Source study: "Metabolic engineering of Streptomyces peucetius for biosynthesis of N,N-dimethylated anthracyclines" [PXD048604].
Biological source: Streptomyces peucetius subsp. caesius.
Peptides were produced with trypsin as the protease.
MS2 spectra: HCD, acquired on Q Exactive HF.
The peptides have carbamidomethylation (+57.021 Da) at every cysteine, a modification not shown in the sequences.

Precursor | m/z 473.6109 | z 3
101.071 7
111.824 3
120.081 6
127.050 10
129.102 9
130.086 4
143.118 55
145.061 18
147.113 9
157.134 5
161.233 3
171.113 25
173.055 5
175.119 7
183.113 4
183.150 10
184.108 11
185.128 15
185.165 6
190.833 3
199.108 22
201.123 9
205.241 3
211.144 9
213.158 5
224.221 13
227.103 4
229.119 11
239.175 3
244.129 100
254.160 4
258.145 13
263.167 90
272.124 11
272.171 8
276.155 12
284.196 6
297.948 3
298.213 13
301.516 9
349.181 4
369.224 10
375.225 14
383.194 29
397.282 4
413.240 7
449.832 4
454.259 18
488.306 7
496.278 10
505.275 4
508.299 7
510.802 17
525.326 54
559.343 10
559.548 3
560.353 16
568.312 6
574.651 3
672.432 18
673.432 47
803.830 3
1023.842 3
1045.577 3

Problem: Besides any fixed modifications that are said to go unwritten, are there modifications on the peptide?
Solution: No modification to report.

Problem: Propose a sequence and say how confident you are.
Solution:
* AVLDLPLGDPRPR [very high]

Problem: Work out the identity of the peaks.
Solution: y4++ = 263.167 | a2+ = 143.118 | y4+ = 525.326 | int. PLGD = 383.194 | b2+ = 171.113 | y8++ = 454.259 | y9++ = 510.802 | y2+ = 272.171 | y1+ = 175.119 | y4-NH3+ = 508.299 | b3+ = 284.196 | y10++ = 568.312 | y2-H2O+ = 254.160

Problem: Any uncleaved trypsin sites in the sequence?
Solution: None were missed.

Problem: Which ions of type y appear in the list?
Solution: y1, y2, y4, y8, y9 and y10.

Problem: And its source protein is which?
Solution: N5-carboxyaminoimidazole ribonucleotide synthase (purK, A0ABY6IHK2), residues 288 to 300.

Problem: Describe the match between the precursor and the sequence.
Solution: From the calculated m/z, 473.6087, an error of +4.7 ppm follows.